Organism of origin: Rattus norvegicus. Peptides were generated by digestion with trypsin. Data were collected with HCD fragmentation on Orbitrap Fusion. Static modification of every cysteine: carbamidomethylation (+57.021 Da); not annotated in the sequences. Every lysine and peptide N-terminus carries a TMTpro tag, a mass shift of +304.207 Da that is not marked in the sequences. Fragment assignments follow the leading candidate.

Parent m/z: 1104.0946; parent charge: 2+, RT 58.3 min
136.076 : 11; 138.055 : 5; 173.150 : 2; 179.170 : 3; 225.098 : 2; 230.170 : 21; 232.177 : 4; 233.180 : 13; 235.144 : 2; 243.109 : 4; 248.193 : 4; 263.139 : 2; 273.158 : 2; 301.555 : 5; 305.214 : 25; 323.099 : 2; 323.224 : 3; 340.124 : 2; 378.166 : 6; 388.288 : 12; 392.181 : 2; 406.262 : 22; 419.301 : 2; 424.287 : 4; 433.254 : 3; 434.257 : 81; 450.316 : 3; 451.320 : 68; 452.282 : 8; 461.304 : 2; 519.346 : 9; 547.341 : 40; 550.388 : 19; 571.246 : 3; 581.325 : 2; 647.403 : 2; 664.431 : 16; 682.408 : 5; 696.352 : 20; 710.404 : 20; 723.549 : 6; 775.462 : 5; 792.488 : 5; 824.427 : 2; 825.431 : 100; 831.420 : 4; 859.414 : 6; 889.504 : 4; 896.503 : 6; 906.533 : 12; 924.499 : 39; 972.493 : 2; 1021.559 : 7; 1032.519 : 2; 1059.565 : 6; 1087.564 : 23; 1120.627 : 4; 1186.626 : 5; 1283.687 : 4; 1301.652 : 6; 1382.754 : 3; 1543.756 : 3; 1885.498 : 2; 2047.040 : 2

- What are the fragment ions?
  y1 451.320 | y2 550.388 | y3 664.431 | y4 792.488 | y5 906.533 | y6 1021.559 | y7 1120.627 | y8 1283.687 | y9 1382.754 | b1 434.257 | b2 547.341 | b3 710.404 | b4 825.431 | b5 924.499 | b6 1087.564 | b7 1186.626 | b8 1301.652 | b10 1543.756 | y3-NH3 647.403 | y4-NH3 775.462 | y5-NH3 889.504 | a1 406.262 | a2 519.346 | a3 682.408 | a5 896.503 | a6 1059.565 | int. VY-CO 235.144 | int. NQ 243.109 | int. VY 263.139 | int. YDV 378.166 | int. LYD 392.181 | Imm-Y 136.076 | cleaved tag 305.214

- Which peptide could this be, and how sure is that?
  ELYDVYVDNQNVK
Confidence: 0.99

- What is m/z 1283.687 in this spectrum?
  At m/z 1283.687 the ion is y8, which denotes the last 8 residues (YVDNQNVK), charge 1+.

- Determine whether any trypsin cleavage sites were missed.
  No missed sites.

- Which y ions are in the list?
  y1, y2, y3, y4, y5, y6, y7, y8 and y9.

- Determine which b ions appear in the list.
  b1, b2, b3, b4, b5, b6, b7, b8 and b10.